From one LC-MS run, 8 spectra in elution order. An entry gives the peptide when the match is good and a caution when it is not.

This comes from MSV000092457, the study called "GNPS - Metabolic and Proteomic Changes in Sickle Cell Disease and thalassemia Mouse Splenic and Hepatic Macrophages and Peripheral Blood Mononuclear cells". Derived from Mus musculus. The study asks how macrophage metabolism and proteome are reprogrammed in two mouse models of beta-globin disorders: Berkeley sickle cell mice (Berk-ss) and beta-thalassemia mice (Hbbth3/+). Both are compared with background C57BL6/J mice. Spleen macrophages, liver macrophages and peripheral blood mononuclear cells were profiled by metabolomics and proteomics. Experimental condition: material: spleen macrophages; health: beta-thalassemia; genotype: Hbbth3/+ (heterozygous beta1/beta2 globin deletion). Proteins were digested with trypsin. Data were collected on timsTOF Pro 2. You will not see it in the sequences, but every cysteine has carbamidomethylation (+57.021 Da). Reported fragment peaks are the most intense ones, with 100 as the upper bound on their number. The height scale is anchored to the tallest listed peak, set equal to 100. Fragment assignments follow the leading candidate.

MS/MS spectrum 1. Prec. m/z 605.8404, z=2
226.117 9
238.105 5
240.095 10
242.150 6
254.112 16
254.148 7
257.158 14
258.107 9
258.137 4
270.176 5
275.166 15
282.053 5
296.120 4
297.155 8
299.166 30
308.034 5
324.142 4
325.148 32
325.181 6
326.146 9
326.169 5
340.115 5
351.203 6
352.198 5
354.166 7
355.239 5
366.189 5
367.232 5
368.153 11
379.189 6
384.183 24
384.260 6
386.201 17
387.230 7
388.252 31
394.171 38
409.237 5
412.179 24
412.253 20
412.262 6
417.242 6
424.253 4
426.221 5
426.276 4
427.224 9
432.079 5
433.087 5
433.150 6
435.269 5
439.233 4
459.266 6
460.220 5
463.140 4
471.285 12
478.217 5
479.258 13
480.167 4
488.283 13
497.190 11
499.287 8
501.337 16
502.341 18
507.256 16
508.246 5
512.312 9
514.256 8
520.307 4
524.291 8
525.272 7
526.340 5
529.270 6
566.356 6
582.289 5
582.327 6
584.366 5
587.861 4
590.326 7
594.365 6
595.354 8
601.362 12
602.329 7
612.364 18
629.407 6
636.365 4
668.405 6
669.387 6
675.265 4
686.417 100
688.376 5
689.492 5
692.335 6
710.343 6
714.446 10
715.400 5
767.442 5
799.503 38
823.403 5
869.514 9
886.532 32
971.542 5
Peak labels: 275.166 -> y2 +QK; 388.252 -> y3 +L; 501.337 -> y4 +I; 629.407 -> y5 +Q; 686.417 -> y6 +G; 799.503 -> y7 +L; 886.532 -> y8 +S; 254.112 -> b3 +[Glu->pyro-Glu]-EAA; 325.148 -> b4 +A; 412.179 -> b5 +S; 525.272 -> b6 +L; 582.289 -> b7 +G; 710.343 -> b8 +Q; 257.158 -> y2-H2O; 612.364 -> y5-NH3; 669.387 -> y6-NH3; 869.514 -> y8-NH3; 394.171 -> b5-H2O; 507.256 -> b6-H2O; 692.335 -> b8-H2O; 226.117 -> a3; 297.155 -> a4; 242.150 -> internal QI; 386.201 -> internal SLGQ; 412.253 -> internal LGQI
Candidate peptides:
  [Glu->pyro-Glu]-EAAASLGQILQK - moderate, 75%

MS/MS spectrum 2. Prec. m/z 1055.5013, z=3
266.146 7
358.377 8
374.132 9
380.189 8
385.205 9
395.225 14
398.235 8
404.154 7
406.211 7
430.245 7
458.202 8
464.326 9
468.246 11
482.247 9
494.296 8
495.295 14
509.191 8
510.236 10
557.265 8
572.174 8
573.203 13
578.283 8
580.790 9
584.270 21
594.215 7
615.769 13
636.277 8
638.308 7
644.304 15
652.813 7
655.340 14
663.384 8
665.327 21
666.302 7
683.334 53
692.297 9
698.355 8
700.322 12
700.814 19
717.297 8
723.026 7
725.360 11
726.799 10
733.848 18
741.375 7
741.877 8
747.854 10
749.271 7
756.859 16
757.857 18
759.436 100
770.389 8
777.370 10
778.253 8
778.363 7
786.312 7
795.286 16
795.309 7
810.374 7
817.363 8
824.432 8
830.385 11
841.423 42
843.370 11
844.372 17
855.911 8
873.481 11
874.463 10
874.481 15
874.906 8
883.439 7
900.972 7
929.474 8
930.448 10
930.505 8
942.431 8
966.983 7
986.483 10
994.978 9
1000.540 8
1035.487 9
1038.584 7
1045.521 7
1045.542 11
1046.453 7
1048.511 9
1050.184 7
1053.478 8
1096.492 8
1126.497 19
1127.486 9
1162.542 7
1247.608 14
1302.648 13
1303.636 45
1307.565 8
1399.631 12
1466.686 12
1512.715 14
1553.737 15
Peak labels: 395.225 -> y3 +FTK; 494.296 -> y4 +V; 759.436 -> y7 +PPA; 873.481 -> y8 +N; 930.505 -> y9 +G; 1045.542 -> y10 +N[Deamidated]; 1303.636 -> y13 +GSN; 1466.686 -> y14 +Y; 733.848 -> y14++; 1553.737 -> y15 +S; 777.370 -> y15++; 883.439 -> y17++ +IV; 374.132 -> b5; 584.270 -> b7 +PL; 683.334 -> b8 +V; 843.370 -> b9 +C; 1399.631 -> b15; 1512.715 -> b16 +I; 966.983 -> y19-H2O++; 665.327 -> b8-H2O; 1126.497 -> b12-NH3; 655.340 -> a8
Candidate peptides:
  GDSGGPLVCSNVAQGIVSYGSNN[Deamidated]GNPPAVFTK - strong, 85%
Monoisotopic mass: 3163.4880 Da | Protein match: Cathepsin G (Ctsg, P28293) | Species: Mus musculus | Order taken from the database: G1-G5, P6-L7, S10-G15, G20-N22, P26-A28, F30-K32

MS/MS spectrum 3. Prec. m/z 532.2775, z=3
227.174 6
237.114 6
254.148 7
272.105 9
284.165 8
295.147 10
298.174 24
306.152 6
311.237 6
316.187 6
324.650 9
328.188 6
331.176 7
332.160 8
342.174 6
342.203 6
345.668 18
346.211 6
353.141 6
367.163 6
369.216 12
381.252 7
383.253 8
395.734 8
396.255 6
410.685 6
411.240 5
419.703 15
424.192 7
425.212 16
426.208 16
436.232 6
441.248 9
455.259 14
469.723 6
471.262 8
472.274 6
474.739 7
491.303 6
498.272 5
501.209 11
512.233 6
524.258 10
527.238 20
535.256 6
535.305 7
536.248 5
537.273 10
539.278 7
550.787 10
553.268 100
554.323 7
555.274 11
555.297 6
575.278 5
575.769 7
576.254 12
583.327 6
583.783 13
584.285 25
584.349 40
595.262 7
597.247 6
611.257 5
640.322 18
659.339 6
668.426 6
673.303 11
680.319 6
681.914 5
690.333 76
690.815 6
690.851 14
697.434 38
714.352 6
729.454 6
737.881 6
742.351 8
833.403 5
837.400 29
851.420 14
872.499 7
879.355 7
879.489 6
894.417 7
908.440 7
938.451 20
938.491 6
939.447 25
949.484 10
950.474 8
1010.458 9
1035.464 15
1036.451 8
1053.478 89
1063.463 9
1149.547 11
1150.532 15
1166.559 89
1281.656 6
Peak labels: 425.212 -> y3 +YSR; 553.268 -> y4 +Q; 690.333 -> y5 +H; 345.668 -> y5++; 837.400 -> y6 +F; 938.451 -> y7 +T; 469.723 -> y7++; 1053.478 -> y8 +D; 527.238 -> y8++; 1166.559 -> y9 +I; 583.783 -> y9++; 640.322 -> y10++ +I; 690.851 -> y11++ +T; 316.187 -> b3 +ITT; 535.256 -> y4-H2O; 536.248 -> y4-NH3; 673.303 -> y5-NH3; 410.685 -> y6-NH3++; 1035.464 -> y8-H2O; 1036.451 -> y8-NH3; 1149.547 -> y9-NH3; 575.278 -> y9-NH3++; 298.174 -> b3-H2O; 227.174 -> internal II; 342.203 -> internal IID; 501.209 -> internal DTFH; 576.254 -> internal FHQY
Candidate peptides:
  ITTIIDTFHQYSR - very strong, 99%
Monoisotopic mass: 1593.8151 Da | Protein match: Protein S100-A9 (S100a9, P31725) | Species: Mus musculus | Order taken from the database: I1-T2, Y11-R13

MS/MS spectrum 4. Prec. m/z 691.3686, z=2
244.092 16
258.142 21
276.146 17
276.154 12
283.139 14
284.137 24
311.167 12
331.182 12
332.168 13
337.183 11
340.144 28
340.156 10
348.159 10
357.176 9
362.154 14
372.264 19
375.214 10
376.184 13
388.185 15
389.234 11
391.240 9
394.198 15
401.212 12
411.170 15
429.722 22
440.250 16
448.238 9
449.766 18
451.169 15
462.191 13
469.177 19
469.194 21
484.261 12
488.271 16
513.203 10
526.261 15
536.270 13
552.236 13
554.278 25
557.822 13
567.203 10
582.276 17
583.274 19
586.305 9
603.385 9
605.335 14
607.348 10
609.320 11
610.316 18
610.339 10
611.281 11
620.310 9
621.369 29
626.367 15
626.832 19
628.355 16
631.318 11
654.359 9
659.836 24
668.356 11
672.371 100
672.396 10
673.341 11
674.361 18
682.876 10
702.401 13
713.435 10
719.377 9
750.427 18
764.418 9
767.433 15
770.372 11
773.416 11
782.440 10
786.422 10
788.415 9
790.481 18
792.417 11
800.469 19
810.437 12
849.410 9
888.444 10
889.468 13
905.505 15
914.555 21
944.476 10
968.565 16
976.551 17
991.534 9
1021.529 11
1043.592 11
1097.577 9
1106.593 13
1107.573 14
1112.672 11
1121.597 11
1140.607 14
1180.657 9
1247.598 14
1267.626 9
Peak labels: 276.154 -> y2 +EK; 389.234 -> y3 +I; 672.371 -> y5 +PW; 800.469 -> y6 +K; 340.156 -> b3 +ELD[Dehydrated]; 469.194 -> b4 +E; 582.276 -> b5 +L; 1106.593 -> b9; 258.142 -> y2-H2O; 654.359 -> y5-H2O; 782.440 -> y6-H2O; 1121.597 -> y9-H2O; 609.320 -> b10-H2O++
Candidate peptides:
  ELD[Dehydrated]ELKPWIEK - weak, 45%
  ELDE[Dehydrated]LKPWIEK - very weak, 30%
  E[Dehydrated]LDELKPWIEK - very weak, 5%
Protein match: U4/U6 small nuclear ribonucleoprotein Prp3 (Prpf3, Q922U1) | Species: Mus musculus

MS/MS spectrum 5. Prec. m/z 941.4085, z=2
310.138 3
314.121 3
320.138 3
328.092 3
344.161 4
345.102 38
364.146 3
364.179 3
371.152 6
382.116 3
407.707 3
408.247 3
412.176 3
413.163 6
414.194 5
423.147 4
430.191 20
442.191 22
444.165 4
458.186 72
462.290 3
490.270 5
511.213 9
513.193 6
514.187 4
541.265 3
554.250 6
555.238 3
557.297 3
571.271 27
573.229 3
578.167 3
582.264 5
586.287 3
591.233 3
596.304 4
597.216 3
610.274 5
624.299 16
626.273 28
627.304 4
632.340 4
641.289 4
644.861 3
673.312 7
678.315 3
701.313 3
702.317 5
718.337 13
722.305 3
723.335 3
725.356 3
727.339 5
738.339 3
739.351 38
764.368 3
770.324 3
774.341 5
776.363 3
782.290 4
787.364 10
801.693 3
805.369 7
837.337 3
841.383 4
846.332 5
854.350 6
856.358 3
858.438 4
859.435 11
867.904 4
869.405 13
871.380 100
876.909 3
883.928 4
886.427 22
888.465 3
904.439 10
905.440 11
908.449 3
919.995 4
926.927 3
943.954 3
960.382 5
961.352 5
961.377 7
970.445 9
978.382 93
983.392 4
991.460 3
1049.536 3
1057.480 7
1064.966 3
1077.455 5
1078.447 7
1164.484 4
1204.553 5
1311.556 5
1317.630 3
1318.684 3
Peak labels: 978.382 -> y8; 1077.455 -> y9 +V; 1164.484 -> y10 +S; 1311.556 -> y11 +F; 345.102 -> b3 +DDN; 458.186 -> b4 +I; 571.271 -> b5 +I; 718.337 -> b6 +F; 805.369 -> b7 +S; 904.439 -> b8 +V; 960.382 -> y8-H2O; 961.352 -> y8-NH3; 554.250 -> b5-NH3; 701.313 -> b6-NH3; 787.364 -> b7-H2O; 886.427 -> b8-H2O; 430.191 -> a4
Candidate peptides:
  DDNIIFSVP[Oxidation]TDQCIDN - very weak, 35%

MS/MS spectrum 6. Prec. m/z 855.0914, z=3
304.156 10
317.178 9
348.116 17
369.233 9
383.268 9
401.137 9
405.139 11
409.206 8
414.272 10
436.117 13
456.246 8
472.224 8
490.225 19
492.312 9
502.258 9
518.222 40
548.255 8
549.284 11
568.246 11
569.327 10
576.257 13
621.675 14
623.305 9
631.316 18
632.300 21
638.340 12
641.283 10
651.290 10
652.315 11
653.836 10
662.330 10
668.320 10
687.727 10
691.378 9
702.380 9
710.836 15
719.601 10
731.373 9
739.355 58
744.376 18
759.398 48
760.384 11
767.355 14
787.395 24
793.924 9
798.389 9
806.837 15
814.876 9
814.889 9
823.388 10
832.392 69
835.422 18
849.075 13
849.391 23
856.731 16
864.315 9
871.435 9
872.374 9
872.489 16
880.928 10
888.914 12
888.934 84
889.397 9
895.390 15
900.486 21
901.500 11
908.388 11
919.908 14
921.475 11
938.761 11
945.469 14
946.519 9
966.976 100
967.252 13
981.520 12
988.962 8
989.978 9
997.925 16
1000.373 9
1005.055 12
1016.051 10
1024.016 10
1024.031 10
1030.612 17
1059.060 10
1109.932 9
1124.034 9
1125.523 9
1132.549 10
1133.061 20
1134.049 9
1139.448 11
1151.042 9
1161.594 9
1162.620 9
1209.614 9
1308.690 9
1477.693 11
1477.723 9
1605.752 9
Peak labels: 946.519 -> y8; 1161.594 -> y10 +TN; 710.836 -> y13++ +DGS; 1477.693 -> y14 +G; 739.355 -> y14++; 832.392 -> y15++ +W; 888.934 -> y16++ +I; 966.976 -> y18++ +GV; 1132.549 -> y20++ +W[Dioxidation]L; 798.389 -> y21+++ +E; 518.222 -> b4; 787.395 -> b7 +LGV; 900.486 -> b8 +I; 823.388 -> y15-H2O++; 1124.034 -> y20-NH3++; 490.225 -> a4; 759.398 -> a7; 872.489 -> a8; 849.075 -> p-H2O+++; 1133.061 -> y20++ isotope
Candidate peptides:
  GLEW[Dioxidation]LGVIWGDGSTNYHSALISR - weak, 40%

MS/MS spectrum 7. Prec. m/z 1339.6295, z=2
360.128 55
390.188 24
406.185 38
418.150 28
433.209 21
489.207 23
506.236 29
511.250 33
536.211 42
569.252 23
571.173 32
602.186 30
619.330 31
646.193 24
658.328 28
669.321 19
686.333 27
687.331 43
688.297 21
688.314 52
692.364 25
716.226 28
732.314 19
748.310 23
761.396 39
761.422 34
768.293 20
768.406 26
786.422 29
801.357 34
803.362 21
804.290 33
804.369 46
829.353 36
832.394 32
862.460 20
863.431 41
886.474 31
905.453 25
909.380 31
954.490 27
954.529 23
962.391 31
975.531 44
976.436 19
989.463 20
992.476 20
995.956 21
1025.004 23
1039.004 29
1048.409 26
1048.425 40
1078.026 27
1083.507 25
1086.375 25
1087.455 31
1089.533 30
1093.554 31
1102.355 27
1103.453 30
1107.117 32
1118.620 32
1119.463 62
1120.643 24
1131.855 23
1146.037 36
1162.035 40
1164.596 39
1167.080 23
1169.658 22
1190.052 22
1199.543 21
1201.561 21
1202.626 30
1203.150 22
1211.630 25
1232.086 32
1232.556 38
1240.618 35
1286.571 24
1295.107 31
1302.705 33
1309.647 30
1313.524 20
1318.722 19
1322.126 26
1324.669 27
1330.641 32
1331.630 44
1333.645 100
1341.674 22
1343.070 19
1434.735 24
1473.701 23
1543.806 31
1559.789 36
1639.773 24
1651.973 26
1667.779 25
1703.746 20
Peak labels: 506.236 -> y4; 619.330 -> y5 +I; 761.396 -> y7 +AA; 862.460 -> y8 +T; 975.531 -> y9 +I; 1333.645 -> y12 +QDD; 1559.789 -> y14 +LL; 1162.035 -> y21++; 686.333 -> b7; 801.357 -> b8 +N[Deamidated]; 1048.425 -> b10 +CS; 1119.463 -> b11 +A; 1232.556 -> b12 +L; 1473.701 -> b14 +LQ; 1703.746 -> b16 +DD; 489.207 -> y4-NH3; 658.328 -> y12-H2O++; 1295.107 -> y24-H2O++; 1330.641 -> p-H2O++
Candidate peptides:
  AVNACGIN[Deamidated]CSALLQDDITAAIQCAK - strong, 95%
Monoisotopic mass: 2677.2510 Da | Protein match: Lysozyme C-2 (Lyz2, P08905) | Species: Mus musculus | Order taken from the database: A1-A4, C5-I7, C9-S10, Q22-K25

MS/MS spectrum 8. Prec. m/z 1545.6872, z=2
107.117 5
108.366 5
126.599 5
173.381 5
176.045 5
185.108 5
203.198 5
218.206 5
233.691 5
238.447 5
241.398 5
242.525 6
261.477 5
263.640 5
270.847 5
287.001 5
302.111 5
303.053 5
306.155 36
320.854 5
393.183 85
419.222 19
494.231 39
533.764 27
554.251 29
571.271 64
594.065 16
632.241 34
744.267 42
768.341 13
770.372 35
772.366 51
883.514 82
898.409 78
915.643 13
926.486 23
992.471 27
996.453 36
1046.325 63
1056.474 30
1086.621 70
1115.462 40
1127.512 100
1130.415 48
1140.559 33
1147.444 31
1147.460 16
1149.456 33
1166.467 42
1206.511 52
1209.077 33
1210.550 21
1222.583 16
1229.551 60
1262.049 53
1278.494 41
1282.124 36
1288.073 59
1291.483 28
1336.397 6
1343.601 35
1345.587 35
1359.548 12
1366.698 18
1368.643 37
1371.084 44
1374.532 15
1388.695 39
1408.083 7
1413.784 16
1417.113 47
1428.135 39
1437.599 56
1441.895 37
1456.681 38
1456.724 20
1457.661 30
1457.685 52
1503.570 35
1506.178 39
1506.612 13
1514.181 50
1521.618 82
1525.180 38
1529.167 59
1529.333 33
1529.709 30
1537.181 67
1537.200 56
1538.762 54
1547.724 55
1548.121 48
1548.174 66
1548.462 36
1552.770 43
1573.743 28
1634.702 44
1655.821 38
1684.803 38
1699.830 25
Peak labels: 494.231 -> y4; 898.409 -> y7 +EQF; 1056.474 -> y9 +GT; 1127.512 -> y10 +A; 1343.601 -> y12 +DT; 1456.681 -> y13 +L; 571.271 -> b5; 1147.444 -> b9; 1278.494 -> b10 +M; 992.471 -> y9-CH4SO; 1210.550 -> y11-H2O; 554.251 -> b5-NH3; 1130.415 -> b9-NH3; 1374.532 -> b11-NH3; 1503.570 -> b12-NH3; 1457.685 -> y13 isotope
Candidate peptides:
  QVEVDCQQCMLEILDTAGTEQFTAM[Oxidation]R at M+1 - strong, 85%
Monoisotopic mass: 3088.3610 Da | Protein match: Ras-related protein Rap-1A (Rap1a, P62835) | Species: Mus musculus | Order taken from the database: Q1-D5, C6-C9, L11-I13, D15-T16, G18-T19, E20-F22, T23-R26